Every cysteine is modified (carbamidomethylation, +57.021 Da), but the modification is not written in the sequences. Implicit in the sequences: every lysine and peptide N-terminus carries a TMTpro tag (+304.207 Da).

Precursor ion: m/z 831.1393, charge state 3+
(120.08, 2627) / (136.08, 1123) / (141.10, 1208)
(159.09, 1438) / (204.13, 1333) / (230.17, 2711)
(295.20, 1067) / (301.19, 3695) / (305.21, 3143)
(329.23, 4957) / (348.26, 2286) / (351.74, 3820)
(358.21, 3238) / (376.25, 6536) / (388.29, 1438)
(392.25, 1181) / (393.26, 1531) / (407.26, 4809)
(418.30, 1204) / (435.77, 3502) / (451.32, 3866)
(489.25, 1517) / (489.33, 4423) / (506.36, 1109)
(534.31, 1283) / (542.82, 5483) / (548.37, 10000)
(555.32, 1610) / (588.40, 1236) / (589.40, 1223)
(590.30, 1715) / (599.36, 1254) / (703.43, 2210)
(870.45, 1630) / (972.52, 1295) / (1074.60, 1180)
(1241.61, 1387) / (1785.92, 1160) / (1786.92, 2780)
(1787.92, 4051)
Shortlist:
1) ALVDELEWEIARVDPK, probable, 90%
PTMs: only the fixed ones
Formula: C101[13C]14H185N23[15N]4O33
Calculated mass: 2490.3979 Da
Intensity explained: 36%
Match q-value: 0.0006
Protein match: Canopy FGF signaling regulator 2 (Cnpy2, F7F9V5)
Location: 33-48
Species: Rattus norvegicus
Measured neutral mass: 2490.396 Da
Peak identities: 159.09: Imm-W, 305.21: tag ion, 348.26: a1, 376.25: b1, 451.32: y1, 489.33: b2, 548.37: y2, 588.40: b3, 703.43: b4, 972.52: b14++, 1074.60: b7

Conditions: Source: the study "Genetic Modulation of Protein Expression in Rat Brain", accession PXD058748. The origin of the sample is Rattus norvegicus. Recorded for this sample: material: whole brain. Enzymatic digestion was performed using trypsin. The spectra come from Orbitrap Fusion, and fragmentation was by HCD.